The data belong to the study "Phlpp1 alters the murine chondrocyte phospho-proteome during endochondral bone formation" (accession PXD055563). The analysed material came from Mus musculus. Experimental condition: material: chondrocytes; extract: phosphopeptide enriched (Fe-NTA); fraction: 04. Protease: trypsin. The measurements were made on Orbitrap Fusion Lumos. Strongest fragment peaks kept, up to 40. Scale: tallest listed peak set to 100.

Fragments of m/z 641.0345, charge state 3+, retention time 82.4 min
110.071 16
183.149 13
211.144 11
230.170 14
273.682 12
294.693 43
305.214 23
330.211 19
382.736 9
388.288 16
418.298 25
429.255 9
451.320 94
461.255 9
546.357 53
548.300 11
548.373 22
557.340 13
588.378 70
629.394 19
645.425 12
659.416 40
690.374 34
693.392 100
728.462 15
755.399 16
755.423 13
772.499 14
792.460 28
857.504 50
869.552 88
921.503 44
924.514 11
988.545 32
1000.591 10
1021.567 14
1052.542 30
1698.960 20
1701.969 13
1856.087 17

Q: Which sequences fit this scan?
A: (+304.21)-LQM(+15.99)VEMPLAHK(+304.21) (very strong)

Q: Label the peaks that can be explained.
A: 693.392 is b3, 451.320 is y1, 869.552 is y5, 588.378 is y2, 546.357 is b2, 857.504 is b5-CH4SO, 921.503 is b5, 294.693 is y2^2+, 659.416 is y3, 988.545 is b6-CH4SO, 1052.542 is b6, 792.460 is b4, 418.298 is b1, 305.214 is intact tag, 629.394 is b3-CH4SO, 330.211 is y3^2+, 110.071 is imm(H), 728.462 is b4-CH4SO, 772.499 is y4, 183.149 is PL-CO internal, 211.144 is PL internal, 1000.591 is y6